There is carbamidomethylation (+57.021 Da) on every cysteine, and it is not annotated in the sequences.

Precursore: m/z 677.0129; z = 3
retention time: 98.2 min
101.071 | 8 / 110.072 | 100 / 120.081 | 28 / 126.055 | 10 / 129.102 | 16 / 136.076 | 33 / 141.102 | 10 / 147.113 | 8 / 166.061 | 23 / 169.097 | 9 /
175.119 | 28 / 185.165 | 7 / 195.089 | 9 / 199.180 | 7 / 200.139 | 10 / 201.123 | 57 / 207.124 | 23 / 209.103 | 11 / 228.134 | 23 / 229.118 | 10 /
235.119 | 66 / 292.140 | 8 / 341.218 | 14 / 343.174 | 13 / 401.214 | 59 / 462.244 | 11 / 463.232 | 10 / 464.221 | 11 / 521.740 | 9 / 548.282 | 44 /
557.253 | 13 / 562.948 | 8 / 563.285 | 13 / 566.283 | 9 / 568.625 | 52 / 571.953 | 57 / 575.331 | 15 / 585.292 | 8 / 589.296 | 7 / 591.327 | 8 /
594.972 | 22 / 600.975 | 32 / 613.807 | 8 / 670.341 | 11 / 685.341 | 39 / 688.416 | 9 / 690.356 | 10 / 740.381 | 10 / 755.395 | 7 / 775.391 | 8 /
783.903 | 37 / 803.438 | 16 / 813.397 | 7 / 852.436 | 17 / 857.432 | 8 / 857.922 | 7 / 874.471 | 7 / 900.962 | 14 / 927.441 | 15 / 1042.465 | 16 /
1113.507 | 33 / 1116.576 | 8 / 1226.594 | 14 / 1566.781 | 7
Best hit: DIPHGGILIADNQHFPER - high
Formula: C90H137N27O27 | Calculated monoisotopic mass: 2028.0177 Da | Cleavages seen: 14 of 17 | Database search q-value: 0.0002 | Species: Aedes aegypti | Stretches of unproven order: D1-I2, G6-I7, P16-E17
Fragment matches:
101.071 | 8 immonium Q / 110.072 | 100 immonium H / 120.081 | 28 immonium F / 126.055 | 10 unknown / 129.102 | 16 unknown / 136.076 | 33 unknown / 141.102 | 10 unknown / 147.113 | 8 unknown / 166.061 | 23 unknown / 169.097 | 9 unknown /
175.119 | 28 y1 / 185.165 | 7 unknown / 195.089 | 9 int(HG) / 199.180 | 7 unknown / 200.139 | 10 unknown / 201.123 | 57 a2 / 207.124 | 23 int(PH-CO) / 209.103 | 11 unknown / 228.134 | 23 int(GGI) / 229.118 | 10 b2 /
235.119 | 66 int(PH) / 292.140 | 8 int(PHG) / 341.218 | 14 int(GGIL) / 343.174 | 13 y5^2+ / 401.214 | 59 y3 / 462.244 | 11 int(PHGGI) / 463.232 | 10 b4 / 464.221 | 11 y7^2+ / 521.740 | 9 y8^2+ / 548.282 | 44 y4 /
557.253 | 13 y9^2+ / 562.948 | 8 unknown / 563.285 | 13 unknown / 566.283 | 9 unknown / 568.625 | 52 y15^3+ / 571.953 | 57 unknown / 575.331 | 15 int(PHGGIL) / 585.292 | 8 unknown / 589.296 | 7 unknown / 591.327 | 8 unknown /
594.972 | 22 unknown / 600.975 | 32 y16^3+ / 613.807 | 8 y10^2+ / 670.341 | 11 y11^2+ / 685.341 | 39 y5 / 688.416 | 9 unknown / 690.356 | 10 b7 / 740.381 | 10 unknown / 755.395 | 7 y13^2+ / 775.391 | 8 y14-NH3^2+ /
783.903 | 37 y14^2+ / 803.438 | 16 b8 / 813.397 | 7 y6 / 852.436 | 17 y15^2+ / 857.432 | 8 unknown / 857.922 | 7 unknown / 874.471 | 7 unknown / 900.962 | 14 y16^2+ / 927.441 | 15 y7 / 1042.465 | 16 y8 /
1113.507 | 33 y9 / 1116.576 | 8 unknown / 1226.594 | 14 y10 / 1566.781 | 7 y14

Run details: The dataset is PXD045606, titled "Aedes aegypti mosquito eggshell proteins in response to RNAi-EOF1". The sample was prepared from Aedes aegypti aegypti. Experimental condition: material: eggshell from mature ovarian follicles; extract: 6 M guanidine hydrochloride extraction, gel band; time: 4 days after blood meal. The proteins had been digested by trypsin. The data come from Q Exactive Plus.